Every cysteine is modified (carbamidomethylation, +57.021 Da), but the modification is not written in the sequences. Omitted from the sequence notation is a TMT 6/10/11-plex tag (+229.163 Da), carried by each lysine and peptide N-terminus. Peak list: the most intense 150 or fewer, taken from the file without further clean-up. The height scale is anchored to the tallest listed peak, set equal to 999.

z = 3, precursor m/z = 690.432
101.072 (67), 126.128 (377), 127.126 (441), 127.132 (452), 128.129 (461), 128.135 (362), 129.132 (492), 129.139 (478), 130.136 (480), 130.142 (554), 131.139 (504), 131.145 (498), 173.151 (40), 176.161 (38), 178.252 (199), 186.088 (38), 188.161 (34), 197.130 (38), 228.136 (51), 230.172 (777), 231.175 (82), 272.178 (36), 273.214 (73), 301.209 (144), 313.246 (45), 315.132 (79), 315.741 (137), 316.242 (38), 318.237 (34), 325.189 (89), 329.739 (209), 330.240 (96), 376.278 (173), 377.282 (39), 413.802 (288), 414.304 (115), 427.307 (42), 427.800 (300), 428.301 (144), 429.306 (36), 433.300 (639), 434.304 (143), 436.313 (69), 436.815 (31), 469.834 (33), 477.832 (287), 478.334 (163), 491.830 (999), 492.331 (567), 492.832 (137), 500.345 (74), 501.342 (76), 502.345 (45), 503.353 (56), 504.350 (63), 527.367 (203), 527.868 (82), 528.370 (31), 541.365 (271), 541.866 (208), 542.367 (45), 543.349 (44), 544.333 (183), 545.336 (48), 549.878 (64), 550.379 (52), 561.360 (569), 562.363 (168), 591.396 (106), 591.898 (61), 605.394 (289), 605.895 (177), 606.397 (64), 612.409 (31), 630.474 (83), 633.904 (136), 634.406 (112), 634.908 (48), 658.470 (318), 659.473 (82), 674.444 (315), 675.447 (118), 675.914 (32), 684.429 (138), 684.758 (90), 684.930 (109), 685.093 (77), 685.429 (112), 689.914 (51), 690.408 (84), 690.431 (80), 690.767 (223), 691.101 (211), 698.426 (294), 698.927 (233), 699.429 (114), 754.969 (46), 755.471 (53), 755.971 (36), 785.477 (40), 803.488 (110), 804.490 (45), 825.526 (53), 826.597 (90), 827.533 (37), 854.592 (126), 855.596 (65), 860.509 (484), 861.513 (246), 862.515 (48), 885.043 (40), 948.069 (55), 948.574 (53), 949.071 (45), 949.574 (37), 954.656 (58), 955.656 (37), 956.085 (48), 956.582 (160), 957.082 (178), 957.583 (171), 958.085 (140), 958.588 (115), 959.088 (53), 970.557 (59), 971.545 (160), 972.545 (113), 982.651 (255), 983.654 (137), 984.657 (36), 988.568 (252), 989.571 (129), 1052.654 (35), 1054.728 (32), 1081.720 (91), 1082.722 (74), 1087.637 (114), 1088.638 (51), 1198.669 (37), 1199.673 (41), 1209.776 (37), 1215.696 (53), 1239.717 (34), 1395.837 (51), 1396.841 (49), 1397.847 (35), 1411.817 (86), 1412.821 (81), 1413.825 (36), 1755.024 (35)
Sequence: AKPVQVQGEIQGK, 0.99
Mods: only the fixed ones; Calculated monoisotopic mass: 2068.2613 Da; Intensity explained: 80%; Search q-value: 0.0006; Cleavage: one end was not made by the enzyme; Order taken from the database: P3-V4
Identified fragments:
101.072  imm(Q)
126.128  reporter
127.126  reporter
127.132  reporter
128.129  reporter
128.135  reporter
129.132  reporter
129.139  reporter
130.136  reporter
130.142  reporter
131.139  reporter
131.145  reporter
186.088  int QG
197.130  int PV
228.136  int VQ
230.172  intact tag
231.175  intact tag iso1
273.214  a1
301.209  b1
315.132  int QGE
325.189  int PVQ
329.739  b2^2
330.240  b2^2 iso1
376.278  y1
377.282  y1 iso1
427.800  b4^2
428.301  b4^2 iso1
433.300  y2
434.304  y2 iso1
491.830  b5^2
492.331  b5^2 iso1
492.832  b5^2 iso2
541.365  b6^2
541.866  b6^2 iso1
542.367  b6^2 iso2
543.349  y3-H2O
544.333  y3-NH3
545.336  y3-NH3 iso1
561.360  y3
562.363  y3 iso1
605.394  b7^2
605.895  b7^2 iso1
606.397  b7^2 iso2
630.474  a2
633.904  b8^2
634.406  b8^2 iso1
634.908  b8^2 iso2
658.470  b2
659.473  b2 iso1
674.444  y4
675.447  y4 iso1
684.429  parent-H2O^3
684.758  parent-H2O^3 iso1
685.093  parent-H2O^3 iso2
685.429  parent-H2O^3 iso3
690.431  parent^3
698.426  b9^2
698.927  b9^2 iso1
699.429  b9^2 iso2
754.969  b10^2
755.471  b10^2 iso1
755.971  b10^2 iso2
785.477  y5-H2O
803.488  y5
804.490  y5 iso1
826.597  a4
854.592  b4
855.596  b4 iso1
860.509  y6
861.513  y6 iso1
862.515  y6 iso2
885.043  y12^2
954.656  a5
955.656  a5 iso1
970.557  y7-H2O
971.545  y7-NH3
972.545  y7-NH3 iso1
982.651  b5
983.654  b5 iso1
984.657  b5 iso2
988.568  y7
989.571  y7 iso1
1081.720  b6
1082.722  b6 iso1
1087.637  y8
1088.638  y8 iso1
1198.669  y9-NH3
1199.673  y9-NH3 iso1
1209.776  b7
1215.696  y9
1395.837  b9
1396.841  b9 iso1
1397.847  b9 iso2
1411.817  y11
1412.821  y11 iso1
1413.825  y11 iso2

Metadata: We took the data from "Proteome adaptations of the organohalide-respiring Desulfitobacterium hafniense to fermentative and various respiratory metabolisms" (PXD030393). This sample is of Desulfitobacterium hafniense DCB-2 origin. The proteins were cleaved with trypsin. For these measurements the instrument was Orbitrap Fusion Lumos and fragmentation was done by HCD.